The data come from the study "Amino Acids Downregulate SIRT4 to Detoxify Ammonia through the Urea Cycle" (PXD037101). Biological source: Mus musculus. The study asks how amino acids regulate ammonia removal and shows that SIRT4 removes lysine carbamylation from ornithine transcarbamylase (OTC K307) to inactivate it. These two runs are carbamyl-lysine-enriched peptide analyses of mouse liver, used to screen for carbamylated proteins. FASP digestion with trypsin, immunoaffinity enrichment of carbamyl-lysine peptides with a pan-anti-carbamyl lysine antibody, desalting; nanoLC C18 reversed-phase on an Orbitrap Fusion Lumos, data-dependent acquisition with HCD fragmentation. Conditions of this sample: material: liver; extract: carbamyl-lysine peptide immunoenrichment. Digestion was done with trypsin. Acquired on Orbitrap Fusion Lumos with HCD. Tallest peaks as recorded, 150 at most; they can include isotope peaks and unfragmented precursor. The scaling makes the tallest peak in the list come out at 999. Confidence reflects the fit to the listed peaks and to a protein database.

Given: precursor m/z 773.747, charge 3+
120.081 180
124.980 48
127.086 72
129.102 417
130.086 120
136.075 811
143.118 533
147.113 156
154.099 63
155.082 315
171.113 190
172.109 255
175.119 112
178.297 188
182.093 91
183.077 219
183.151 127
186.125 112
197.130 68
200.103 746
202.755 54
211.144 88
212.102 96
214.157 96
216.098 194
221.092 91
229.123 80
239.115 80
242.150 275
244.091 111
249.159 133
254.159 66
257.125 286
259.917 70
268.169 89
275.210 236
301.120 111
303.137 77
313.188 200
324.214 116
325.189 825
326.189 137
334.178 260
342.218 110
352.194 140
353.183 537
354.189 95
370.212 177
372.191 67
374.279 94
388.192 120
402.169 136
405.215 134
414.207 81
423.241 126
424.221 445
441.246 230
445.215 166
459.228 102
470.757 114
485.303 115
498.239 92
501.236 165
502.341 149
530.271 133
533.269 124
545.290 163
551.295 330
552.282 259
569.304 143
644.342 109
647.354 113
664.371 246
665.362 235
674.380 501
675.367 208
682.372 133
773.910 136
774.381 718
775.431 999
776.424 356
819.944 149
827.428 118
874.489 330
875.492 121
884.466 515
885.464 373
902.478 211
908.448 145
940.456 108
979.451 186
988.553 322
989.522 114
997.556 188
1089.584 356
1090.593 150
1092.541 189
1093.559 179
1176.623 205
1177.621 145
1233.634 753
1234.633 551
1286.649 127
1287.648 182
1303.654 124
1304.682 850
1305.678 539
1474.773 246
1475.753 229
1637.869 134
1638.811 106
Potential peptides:
* QAGIAQLYGIAGSTNVTGDQVKK (firm, 99%)
Molecular formula: C100H167N29O34; Explained intensity: 69%; Taxon: Mus musculus; Precursor neutral mass: 2318.219 Da; Residues the ladder does not order: Q1-A2, G18-D19
Ions assigned:
y1	147.113
y2	275.210
y3	374.279
y4	502.341
y6	674.380
y7	775.431
y8	874.489
y9	988.553
y10	1089.584
y10^2	545.290
y11	1176.623
y12	1233.634
y13	1304.682
y15	1474.773
y16	1637.869
b2	200.103
b3	257.125
b4	370.212
b5	441.246
b6	569.304
b9	902.478
y1-H2O	129.102
y1-NH3	130.086
y4-NH3	485.303
y13-H2O	1286.649
y13-NH3	1287.648
y13-NH3^2	644.342
b2-H2O	182.093
b2-NH3	183.077
b3-H2O	239.115
b4-H2O	352.194
b4-NH3	353.183
b5-H2O	423.241
b5-NH3	424.221
b6-H2O	551.295
b6-NH3	552.282
b7-H2O	664.371
b7-NH3	665.362
b8-H2O	827.428
b9-H2O	884.466
b10-H2O	997.556
a2	172.109
internal-GI-CO	143.118
internal-GI	171.113
internal-QL-CO	214.157
internal-TN	216.098
internal-YG	221.092
internal-QL	242.150
internal-DQ	244.091
internal-IAQ	313.188
internal-LYG	334.178
internal-NVTG	372.191
internal-QLY	405.215
imm. Y	136.075
b4-NH3 iso1	354.189
y8 iso1	875.492
b9-H2O iso1	885.464
y10 iso1	1090.593
y11 iso1	1177.621
y12 iso1	1234.633
y13 iso1	1305.678